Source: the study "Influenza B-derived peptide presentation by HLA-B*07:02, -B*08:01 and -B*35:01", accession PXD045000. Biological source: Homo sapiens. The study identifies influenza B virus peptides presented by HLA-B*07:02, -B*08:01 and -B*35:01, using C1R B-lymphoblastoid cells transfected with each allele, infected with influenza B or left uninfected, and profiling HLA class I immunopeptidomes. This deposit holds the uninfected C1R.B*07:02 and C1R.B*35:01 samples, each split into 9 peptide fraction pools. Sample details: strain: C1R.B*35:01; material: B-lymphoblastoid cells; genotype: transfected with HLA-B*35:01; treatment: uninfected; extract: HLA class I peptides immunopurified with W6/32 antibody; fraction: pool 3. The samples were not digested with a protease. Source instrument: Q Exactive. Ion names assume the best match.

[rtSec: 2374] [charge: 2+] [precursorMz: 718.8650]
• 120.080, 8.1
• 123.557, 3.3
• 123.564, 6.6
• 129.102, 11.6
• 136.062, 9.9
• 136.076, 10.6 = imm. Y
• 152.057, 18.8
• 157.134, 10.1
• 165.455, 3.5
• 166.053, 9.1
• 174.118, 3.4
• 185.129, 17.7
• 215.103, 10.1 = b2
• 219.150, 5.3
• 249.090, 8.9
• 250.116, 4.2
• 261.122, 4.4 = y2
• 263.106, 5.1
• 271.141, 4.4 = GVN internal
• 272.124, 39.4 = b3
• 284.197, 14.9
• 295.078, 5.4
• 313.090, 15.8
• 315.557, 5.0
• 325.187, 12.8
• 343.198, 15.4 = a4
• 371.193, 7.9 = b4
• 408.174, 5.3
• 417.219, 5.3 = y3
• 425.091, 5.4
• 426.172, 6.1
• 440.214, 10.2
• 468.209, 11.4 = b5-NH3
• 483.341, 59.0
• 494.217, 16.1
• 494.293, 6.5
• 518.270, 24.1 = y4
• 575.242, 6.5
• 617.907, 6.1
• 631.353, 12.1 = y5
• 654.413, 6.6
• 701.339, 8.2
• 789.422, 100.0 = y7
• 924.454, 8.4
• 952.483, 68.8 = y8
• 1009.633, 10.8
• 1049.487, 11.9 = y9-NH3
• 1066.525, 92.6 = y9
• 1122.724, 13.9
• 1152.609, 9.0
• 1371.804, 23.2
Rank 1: VDGVNYASITRNQ, probability 0.99
Modified residues: none
Calculated monoisotopic mass: 1435.7056 Da
Precursor mass error: +6.9 ppm
Intensity explained: 52%
Backbone bonds with an ion: 9 of 12
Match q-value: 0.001
Protein's organism: Homo sapiens
Observed mass: 1435.715 Da